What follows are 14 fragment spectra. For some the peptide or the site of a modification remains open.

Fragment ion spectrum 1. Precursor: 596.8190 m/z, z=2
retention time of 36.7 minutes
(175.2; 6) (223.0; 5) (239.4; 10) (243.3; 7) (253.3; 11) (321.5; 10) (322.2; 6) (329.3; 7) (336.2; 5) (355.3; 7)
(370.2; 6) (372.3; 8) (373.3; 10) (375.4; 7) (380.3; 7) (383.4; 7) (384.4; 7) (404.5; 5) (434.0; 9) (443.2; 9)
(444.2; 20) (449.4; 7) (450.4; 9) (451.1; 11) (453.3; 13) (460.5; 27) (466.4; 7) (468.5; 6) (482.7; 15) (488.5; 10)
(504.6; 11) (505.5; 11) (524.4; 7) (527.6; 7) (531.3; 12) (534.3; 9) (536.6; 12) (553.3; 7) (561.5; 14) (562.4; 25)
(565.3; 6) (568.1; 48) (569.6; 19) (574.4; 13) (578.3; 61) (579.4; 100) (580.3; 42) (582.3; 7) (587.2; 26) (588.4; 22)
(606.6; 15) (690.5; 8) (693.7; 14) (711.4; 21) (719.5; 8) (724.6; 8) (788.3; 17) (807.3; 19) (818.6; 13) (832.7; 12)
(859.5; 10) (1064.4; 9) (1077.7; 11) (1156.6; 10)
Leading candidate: RQ(deam)STSGSLLSR (low) or NFIVIGSEASR (very low)
The fragments do not clearly separate these candidates.
Peak identities (top candidate): 818.6 -> b8; 373.3 -> b3; 488.5 -> y4; 719.5 -> y7; 355.3 -> b3-H2O; 466.4 -> b9^2+; 375.4 -> y3; 175.2 -> y1

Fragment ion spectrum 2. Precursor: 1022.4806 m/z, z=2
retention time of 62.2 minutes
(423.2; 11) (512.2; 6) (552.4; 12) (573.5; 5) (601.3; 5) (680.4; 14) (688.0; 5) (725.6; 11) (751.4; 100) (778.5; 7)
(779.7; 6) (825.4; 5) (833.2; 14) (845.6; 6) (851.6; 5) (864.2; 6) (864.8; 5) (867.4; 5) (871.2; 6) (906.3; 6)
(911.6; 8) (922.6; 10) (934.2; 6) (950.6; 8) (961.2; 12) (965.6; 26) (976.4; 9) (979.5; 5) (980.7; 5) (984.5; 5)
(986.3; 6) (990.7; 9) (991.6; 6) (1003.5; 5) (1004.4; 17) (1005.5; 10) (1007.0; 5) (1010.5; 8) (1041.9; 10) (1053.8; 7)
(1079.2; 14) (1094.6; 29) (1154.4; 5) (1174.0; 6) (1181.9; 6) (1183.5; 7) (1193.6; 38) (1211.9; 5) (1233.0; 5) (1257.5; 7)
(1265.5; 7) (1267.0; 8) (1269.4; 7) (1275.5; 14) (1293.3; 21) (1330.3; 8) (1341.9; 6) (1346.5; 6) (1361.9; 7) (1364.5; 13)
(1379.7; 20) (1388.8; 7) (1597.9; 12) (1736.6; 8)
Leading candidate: MSLVM(diox)AWVETIAQEM(ox)TR (low) or M(diox)SLVMAWVETIAQEM(ox)TR (very low)
The site of the modification is ambiguous.
Peak identities (top candidate): 751.4 -> y6; 1193.6 -> y10; 1094.6 -> y9; 965.6 -> y8; 1379.7 -> y11; 833.2 -> b7-H2O; 1275.5 -> b11-H2O; 680.4 -> y5; 1364.5 -> b12; 552.4 -> y4; 423.2 -> y3; 950.6 -> b8; 851.6 -> b7

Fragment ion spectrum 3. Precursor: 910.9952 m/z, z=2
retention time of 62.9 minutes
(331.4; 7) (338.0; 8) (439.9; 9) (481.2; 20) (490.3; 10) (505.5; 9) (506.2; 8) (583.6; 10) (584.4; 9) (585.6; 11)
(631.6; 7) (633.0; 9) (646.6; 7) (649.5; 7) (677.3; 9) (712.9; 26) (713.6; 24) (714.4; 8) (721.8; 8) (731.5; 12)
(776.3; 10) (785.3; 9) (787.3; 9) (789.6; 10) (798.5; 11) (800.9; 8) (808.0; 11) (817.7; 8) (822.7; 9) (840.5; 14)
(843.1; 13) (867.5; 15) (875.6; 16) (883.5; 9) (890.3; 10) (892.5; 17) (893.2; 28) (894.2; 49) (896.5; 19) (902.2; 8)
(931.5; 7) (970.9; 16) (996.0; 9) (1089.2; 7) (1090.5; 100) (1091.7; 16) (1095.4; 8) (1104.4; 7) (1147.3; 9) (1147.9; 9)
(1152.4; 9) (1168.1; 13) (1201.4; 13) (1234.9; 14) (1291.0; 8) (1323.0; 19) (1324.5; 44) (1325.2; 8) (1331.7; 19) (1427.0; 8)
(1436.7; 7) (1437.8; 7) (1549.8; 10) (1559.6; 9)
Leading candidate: GNVLISFPFGN(deam)AITELK (fairly high)
Precursor error: +2.1 ppm
Residues whose order the peaks leave open: G1-L4, P8-I13, T14-K17
Peak identities: 1090.5 -> y10; 1324.5 -> y12; 1331.7 -> b13; 1201.4 -> b12-NH3; 731.5 -> b7; 490.3 -> y4; 584.4 -> b6; 1437.8 -> y13

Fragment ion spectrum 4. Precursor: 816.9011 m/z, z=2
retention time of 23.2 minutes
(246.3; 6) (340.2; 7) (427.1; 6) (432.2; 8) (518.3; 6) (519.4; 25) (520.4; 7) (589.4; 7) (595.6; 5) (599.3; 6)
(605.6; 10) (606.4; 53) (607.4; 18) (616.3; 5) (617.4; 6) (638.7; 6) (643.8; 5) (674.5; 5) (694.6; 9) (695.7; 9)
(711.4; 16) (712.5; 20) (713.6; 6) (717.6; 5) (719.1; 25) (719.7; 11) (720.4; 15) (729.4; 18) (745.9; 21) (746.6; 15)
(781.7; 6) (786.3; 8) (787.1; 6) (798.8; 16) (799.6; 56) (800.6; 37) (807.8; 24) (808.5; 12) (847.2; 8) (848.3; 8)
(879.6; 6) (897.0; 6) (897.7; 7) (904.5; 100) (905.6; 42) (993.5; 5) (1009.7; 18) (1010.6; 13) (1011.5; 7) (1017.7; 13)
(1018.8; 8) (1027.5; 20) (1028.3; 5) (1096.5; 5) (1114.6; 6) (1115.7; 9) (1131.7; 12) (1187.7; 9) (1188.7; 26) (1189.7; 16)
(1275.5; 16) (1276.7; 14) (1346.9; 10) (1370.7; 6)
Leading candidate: AAGSASGNIGQLSSGQ(deam)AR (fairly high)
Precursor error: +0.8 ppm
Residues whose order the peaks leave open: Q11-L12, G15-Q16, A17-R18
Peak identities: 904.5 -> y9; 606.4 -> y6; 905.6 -> y9 13C; 1188.7 -> y12; 519.4 -> y5; 807.8 -> parent-H2O^2+; 745.9 -> y16^2+; 1027.5 -> b12; 712.5 -> b9-NH3; 607.4 -> y6 13C; 729.4 -> b9; 1009.7 -> b12-H2O; 1189.7 -> y12 13C; 1275.5 -> y13; 711.4 -> b9-H2O; 1276.7 -> y13 13C; 1017.7 -> y10; 1131.7 -> y11; 1346.9 -> y14; 1018.8 -> y10 13C; 432.2 -> y4; 786.3 -> b10; 897.7 -> b11-NH3; 340.2 -> b5-H2O; 520.4 -> y5 13C; 589.4 -> y6-NH3; 427.1 -> b6-H2O; 713.6 -> b9-NH3 13C; 1370.7 -> b16-NH3; 781.7 -> y17^2+; 599.3 -> b8-NH3; 246.3 -> y2; 1096.5 -> b13-H2O; 1028.3 -> b12 13C; 717.6 -> y15^2+; 616.3 -> b8

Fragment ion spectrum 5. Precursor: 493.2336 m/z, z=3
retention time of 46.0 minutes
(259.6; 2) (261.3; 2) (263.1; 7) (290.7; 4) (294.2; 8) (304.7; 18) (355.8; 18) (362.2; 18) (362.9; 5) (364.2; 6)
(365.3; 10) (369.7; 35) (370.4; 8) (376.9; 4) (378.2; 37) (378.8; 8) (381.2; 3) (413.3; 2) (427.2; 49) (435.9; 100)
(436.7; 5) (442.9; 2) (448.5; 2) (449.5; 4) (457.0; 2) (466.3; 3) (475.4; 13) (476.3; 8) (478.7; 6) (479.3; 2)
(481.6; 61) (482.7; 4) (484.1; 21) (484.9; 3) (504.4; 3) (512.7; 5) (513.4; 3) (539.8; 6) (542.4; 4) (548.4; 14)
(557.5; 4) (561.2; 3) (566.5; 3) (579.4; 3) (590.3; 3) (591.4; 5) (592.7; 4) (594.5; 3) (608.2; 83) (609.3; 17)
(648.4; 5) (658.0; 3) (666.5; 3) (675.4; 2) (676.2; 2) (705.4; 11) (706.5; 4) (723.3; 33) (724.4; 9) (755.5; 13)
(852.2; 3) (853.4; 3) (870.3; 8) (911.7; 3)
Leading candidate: GHWLNFDN(deam)GAAFK (fairly high)
Precursor error: +0.2 ppm
Residues whose order the peaks leave open: G1-W3, L4-F6, D7-A10, F12-K13
Peak identities: 435.9 -> y8^2+ or b7^2+; 608.2 -> y6 or b5; 378.2 -> b6^2+; 723.3 -> y7; 304.7 -> y6^2+ or b5^2+; 362.2 -> y7^2+; 548.4 -> b10-H2O^2+; 755.5 -> b6; 365.3 -> y3; 724.4 -> y7 13C; 870.3 -> y8 or b7; 294.2 -> y2; 381.2 -> b3

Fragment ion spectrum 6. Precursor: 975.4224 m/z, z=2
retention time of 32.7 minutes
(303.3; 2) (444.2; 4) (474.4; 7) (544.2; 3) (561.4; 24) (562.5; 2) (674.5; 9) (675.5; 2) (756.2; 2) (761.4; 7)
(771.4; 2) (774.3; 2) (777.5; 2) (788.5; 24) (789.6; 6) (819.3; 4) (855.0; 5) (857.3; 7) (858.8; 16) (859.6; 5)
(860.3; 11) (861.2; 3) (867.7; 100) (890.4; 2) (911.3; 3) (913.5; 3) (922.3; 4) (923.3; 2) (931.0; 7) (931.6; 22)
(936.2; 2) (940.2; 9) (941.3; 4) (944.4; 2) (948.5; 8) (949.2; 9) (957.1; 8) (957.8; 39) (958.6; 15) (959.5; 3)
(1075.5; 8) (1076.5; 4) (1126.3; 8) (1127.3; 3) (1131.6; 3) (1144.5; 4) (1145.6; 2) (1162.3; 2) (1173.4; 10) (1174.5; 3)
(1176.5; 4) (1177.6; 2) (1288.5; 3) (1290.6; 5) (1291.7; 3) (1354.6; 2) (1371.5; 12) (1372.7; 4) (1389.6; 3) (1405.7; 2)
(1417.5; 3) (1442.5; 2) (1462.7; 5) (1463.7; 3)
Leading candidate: ESPC(pam)GDNTTWNLSGNGAR (fairly high)
Precursor error: -1.6 ppm
Residues whose order the peaks leave open: E1-S2, P3-C4, T9-W10, G14-N15, G16-R18
Peak identities: 867.7 -> y16^2+; 561.4 -> y6; 788.5 -> y8; 1371.5 -> b12-H2O; 674.5 -> y7; 1075.5 -> y10; 948.5 -> a9; 857.3 -> b8-H2O; 474.4 -> y5; 789.6 -> y8 13C; 1290.6 -> y12; 1462.7 -> y14; 1076.5 -> y10 13C; 1176.5 -> y11; 1144.5 -> b10-H2O; 1291.7 -> y12 13C; 1389.6 -> b12; 1463.7 -> y14 13C; 1162.3 -> b10; 1177.6 -> y11 13C; 1405.7 -> y13; 774.3 -> b7; 771.4 -> y8-NH3; 303.3 -> y3; 562.5 -> y6 13C; 675.5 -> y7 13C

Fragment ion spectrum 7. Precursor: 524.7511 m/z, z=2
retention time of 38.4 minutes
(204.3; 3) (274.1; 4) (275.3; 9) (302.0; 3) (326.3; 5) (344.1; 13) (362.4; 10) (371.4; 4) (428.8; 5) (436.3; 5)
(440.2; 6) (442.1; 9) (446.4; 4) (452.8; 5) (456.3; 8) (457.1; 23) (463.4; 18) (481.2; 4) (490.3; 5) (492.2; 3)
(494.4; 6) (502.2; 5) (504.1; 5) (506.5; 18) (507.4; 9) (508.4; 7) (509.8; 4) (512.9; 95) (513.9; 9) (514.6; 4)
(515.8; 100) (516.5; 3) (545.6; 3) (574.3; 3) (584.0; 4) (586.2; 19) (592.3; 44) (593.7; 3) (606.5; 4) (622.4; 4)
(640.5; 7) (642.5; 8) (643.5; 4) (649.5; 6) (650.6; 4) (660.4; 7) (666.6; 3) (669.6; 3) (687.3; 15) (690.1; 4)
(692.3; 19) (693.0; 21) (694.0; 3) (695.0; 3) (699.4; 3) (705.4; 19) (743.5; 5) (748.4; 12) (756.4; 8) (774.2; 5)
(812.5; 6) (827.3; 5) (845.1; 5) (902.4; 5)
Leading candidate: (fo)-EWIETSAGK (fairly high)
Precursor error: +0.3 ppm
Residues whose order the peaks leave open: E1-W2
Peak identities: 515.8 -> parent-H2O^2+; 592.3 -> y6; 457.1 -> b3; 586.2 -> b4; 705.4 -> y7; 463.4 -> y5; 687.3 -> b5; 344.1 -> b2; 362.4 -> y4; 275.3 -> y3; 756.4 -> b6-H2O; 326.3 -> b2-H2O; 774.2 -> b6; 902.4 -> b8; 827.3 -> b7-H2O; 204.3 -> y2; 574.3 -> y6-H2O

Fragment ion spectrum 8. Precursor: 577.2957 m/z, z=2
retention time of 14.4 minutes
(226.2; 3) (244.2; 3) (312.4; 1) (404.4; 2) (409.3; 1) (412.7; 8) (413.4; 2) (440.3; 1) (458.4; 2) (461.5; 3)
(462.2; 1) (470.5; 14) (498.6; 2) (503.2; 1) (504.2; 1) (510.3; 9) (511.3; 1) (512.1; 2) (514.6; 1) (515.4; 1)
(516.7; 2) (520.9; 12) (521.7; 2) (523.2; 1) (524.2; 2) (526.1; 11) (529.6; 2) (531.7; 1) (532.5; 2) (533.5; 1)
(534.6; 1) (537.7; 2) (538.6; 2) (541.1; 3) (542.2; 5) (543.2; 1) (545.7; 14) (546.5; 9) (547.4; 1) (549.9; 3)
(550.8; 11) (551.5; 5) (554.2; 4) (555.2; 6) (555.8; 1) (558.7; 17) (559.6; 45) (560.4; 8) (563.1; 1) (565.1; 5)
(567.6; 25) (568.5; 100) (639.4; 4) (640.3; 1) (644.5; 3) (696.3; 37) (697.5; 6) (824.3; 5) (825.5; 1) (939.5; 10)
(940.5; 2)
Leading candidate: LTDKGQ(deam)TYAR (high)
Precursor error: -0.6 ppm
Residues whose order the peaks leave open: T7-R10
Peak identities: 568.5 -> parent-H2O^2+; 696.3 -> y6; 470.5 -> y8^2+; 520.9 -> y9^2+; 939.5 -> y8; 510.3 -> y4; 412.7 -> y7^2+; 697.5 -> y6 13C; 639.4 -> y5; 458.4 -> b4; 940.5 -> y8 13C; 511.3 -> y4 13C; 640.3 -> y5 13C

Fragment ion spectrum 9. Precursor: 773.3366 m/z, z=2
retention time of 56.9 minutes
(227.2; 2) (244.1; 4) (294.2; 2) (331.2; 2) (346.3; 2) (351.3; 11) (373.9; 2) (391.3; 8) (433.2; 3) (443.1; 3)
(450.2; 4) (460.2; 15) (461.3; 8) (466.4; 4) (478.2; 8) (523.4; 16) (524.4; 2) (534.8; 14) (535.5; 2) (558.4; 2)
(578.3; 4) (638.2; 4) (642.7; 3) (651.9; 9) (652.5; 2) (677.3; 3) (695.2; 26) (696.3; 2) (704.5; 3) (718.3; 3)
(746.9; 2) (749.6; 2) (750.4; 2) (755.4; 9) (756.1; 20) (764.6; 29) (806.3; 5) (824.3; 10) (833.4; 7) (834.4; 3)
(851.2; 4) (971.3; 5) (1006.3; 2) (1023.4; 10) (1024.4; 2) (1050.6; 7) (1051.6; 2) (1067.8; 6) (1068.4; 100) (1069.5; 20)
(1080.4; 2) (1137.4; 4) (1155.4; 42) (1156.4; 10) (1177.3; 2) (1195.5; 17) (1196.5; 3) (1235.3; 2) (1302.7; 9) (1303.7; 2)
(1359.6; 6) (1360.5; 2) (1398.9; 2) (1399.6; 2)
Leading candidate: WGFSPFEGDGN(deam)GFK (high)
Precursor error: +0.9 ppm
Residues whose order the peaks leave open: none
Peak identities: 1068.4 -> y10; 1155.4 -> y11; 764.6 -> parent-H2O^2+; 695.2 -> y7; 1069.5 -> y10 13C; 1195.5 -> b11; 523.4 -> y5; 460.2 -> b4-H2O; 534.8 -> y10^2+; 351.3 -> y3; 1023.4 -> b9; 1156.4 -> y11 13C; 824.3 -> y8; 651.9 -> y12^2+; 1302.7 -> y12; 391.3 -> b3; 478.2 -> b4; 833.4 -> b7-H2O; 1050.6 -> y10-H2O; 1359.6 -> y13; 806.3 -> y8-H2O; 971.3 -> y9; 638.2 -> y6; 1137.4 -> y11-H2O; 450.2 -> a4; 578.3 -> y11^2+; 244.1 -> b2; 466.4 -> y4; 1196.5 -> b11 13C; 704.5 -> b6-H2O; 834.4 -> b7-H2O 13C; 677.3 -> y7-H2O; 696.3 -> y7 13C; 1024.4 -> b9 13C; 1177.3 -> b11-H2O; 1303.7 -> y12 13C; 1399.6 -> b13; 1360.5 -> y13 13C; 524.4 -> y5 13C; 1051.6 -> y10-H2O 13C; 294.2 -> y2

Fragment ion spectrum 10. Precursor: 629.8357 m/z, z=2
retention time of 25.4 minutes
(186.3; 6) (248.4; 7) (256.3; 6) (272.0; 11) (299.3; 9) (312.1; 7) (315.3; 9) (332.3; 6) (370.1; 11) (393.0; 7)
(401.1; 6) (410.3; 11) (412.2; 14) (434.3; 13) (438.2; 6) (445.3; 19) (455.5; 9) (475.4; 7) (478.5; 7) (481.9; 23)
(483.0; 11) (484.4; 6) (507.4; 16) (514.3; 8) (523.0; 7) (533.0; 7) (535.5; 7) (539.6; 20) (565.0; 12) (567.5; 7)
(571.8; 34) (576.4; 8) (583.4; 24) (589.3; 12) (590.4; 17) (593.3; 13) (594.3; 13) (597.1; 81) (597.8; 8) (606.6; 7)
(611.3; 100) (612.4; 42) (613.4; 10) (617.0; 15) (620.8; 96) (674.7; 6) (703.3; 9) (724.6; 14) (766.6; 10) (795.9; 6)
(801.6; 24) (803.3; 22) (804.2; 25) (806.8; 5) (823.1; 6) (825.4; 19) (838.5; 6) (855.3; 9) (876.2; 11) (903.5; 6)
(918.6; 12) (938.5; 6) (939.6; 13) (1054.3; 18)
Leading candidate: LNQVTLN(deam)AAEGK (fairly high)
Precursor error: +0.3 ppm
Residues whose order the peaks leave open: L1-Q3, A9-K12
Peak identities: 620.8 -> parent-H2O^2+; 804.2 -> y8; 590.4 -> y6; 766.6 -> b7-H2O; 703.3 -> y7; 315.3 -> y3-H2O; 455.5 -> b4; 855.3 -> b8; 475.4 -> y5; 838.5 -> b8-NH3; 903.5 -> y9; 438.2 -> b4-NH3

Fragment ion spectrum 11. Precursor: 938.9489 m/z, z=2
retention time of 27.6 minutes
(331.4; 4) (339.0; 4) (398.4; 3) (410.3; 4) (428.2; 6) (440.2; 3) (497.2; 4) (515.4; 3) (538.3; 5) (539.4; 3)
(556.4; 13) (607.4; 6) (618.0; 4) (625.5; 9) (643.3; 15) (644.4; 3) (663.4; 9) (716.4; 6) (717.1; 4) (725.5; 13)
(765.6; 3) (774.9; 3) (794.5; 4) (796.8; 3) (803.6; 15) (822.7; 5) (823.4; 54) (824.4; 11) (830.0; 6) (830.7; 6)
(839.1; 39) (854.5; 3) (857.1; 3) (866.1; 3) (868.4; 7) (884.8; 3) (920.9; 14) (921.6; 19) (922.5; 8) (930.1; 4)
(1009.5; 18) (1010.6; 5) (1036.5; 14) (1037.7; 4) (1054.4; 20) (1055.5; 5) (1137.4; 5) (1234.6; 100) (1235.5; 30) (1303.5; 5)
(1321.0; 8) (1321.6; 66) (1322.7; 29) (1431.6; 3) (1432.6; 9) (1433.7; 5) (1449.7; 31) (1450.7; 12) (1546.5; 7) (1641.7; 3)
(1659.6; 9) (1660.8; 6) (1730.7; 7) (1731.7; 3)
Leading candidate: AEAGVQSPQSVC(cam)C(cam)TALAK (high)
Precursor error: +0.7 ppm
Residues whose order the peaks leave open: A1-E2, P8-Q9, C13-A15
Peak identities: 1234.6 -> y11; 1321.6 -> y12; 823.4 -> y7; 839.1 -> y16^2+; 1449.7 -> y13; 1235.5 -> y11 13C; 1322.7 -> y12 13C; 1054.4 -> b11; 1009.5 -> y9; 803.6 -> y15^2+; 643.3 -> b7; 1036.5 -> b11-H2O; 725.5 -> y13^2+; 556.4 -> b6; 1450.7 -> y13 13C; 824.4 -> y7 13C; 1659.6 -> b16; 1432.6 -> y13-NH3; 663.4 -> y6; 922.5 -> y8; 1730.7 -> b17; 868.4 -> b9; 1546.5 -> b15; 428.2 -> b5; 1660.8 -> b16 13C; 1055.5 -> b11 13C; 1010.6 -> y9 13C; 538.3 -> b6-H2O; 1303.5 -> y12-H2O; 1433.7 -> y13-NH3 13C; 331.4 -> y3; 1037.7 -> b11-H2O 13C; 930.1 -> parent-H2O^2+; 410.3 -> b5-H2O; 1731.7 -> b17 13C; 774.9 -> y14^2+; 644.4 -> b7 13C; 1431.6 -> y13-H2O; 1641.7 -> b16-H2O

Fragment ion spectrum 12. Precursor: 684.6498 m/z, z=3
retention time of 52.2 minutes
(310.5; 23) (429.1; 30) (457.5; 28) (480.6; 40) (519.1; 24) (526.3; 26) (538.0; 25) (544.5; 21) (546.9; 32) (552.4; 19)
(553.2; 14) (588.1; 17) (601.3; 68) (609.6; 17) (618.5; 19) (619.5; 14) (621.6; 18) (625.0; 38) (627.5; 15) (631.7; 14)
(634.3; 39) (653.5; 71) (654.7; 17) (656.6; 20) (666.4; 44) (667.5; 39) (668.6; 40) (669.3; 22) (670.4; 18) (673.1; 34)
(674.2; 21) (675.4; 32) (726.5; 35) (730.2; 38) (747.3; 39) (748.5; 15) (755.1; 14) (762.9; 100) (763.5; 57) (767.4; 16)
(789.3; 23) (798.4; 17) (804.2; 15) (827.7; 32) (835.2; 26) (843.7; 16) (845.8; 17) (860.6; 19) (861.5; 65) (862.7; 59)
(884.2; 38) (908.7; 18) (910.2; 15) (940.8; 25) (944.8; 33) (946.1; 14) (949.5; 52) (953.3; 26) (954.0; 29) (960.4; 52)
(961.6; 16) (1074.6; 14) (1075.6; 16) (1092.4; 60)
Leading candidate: FANDADIGGVE(me)NFSGSFYK (fairly high)
Precursor error: +0.2 ppm
Residues whose order the peaks leave open: F1-N3, D4-A5, F13-S14, F17-K19
Peak identities: 653.5 -> y12^2+; 601.3 -> y5; 861.5 -> b9; 1092.4 -> y9; 949.5 -> y8; 960.4 -> b10; 480.6 -> b10^2+; 747.3 -> b7; 634.3 -> b6; 625.0 -> y11^2+; 726.5 -> b14^2+; 546.9 -> y9^2+; 953.3 -> y18^2+ or b18^2+; 526.3 -> y4-H2O; 860.6 -> y16^2+; 552.4 -> b11^2+; 798.4 -> b16^2+; 609.6 -> b12^2+; 961.6 -> b10 13C; 767.4 -> y14^2+; 804.2 -> b8; 755.1 -> b15^2+

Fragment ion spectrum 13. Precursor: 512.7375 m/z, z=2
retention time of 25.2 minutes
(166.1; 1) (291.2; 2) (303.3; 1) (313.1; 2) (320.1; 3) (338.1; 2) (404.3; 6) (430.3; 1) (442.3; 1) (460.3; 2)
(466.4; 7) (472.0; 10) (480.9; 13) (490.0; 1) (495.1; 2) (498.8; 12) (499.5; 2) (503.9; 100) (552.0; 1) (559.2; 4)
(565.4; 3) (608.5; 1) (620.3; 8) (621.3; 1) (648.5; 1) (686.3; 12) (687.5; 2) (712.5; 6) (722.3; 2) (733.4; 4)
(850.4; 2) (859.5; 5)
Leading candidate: (fo)-HFM(ox)VYQR (fairly high)
Precursor error: +0.8 ppm
Residues whose order the peaks leave open: none
Peak identities: 503.9 -> parent-H2O^2+; 466.4 -> y3; 712.5 -> y5; 859.5 -> y6; 559.2 -> b4; 565.4 -> y4; 313.1 -> b2; 850.4 -> b6; 722.3 -> b5; 460.3 -> b3; 303.3 -> y2; 166.1 -> b1

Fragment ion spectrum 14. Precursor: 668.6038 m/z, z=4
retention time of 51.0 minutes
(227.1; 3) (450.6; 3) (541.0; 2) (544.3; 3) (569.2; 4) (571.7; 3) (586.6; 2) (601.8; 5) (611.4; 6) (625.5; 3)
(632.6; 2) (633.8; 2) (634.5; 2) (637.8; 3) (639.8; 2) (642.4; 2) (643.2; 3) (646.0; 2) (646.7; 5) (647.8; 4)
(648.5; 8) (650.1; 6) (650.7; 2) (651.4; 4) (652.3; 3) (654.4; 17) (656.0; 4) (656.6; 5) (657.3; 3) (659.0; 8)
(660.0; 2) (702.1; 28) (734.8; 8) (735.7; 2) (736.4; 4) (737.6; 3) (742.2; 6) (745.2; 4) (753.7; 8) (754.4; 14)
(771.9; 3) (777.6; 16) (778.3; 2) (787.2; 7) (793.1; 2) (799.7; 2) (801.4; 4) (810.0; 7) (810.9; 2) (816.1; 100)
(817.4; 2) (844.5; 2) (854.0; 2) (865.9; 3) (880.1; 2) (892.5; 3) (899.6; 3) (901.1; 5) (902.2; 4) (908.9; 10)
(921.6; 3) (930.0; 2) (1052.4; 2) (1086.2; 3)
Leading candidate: no peptide assigned

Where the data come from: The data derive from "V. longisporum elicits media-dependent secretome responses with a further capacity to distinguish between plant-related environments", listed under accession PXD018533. The sample is from Verticillium longisporum. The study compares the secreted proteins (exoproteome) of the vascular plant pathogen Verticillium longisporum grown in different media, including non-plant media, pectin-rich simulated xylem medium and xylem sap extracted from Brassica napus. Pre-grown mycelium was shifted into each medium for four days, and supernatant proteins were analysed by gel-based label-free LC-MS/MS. Experimental condition: strain: Vl43; material: culture supernatant (exoproteome); medium: simulated xylem medium; time: 4 days in test medium after 4 days pre-culture. Proteolytic enzyme: trypsin. Which instrument and fragmentation? LTQ Orbitrap Velos and CID. The fragment scans are low resolution (about ±0.5 m/z).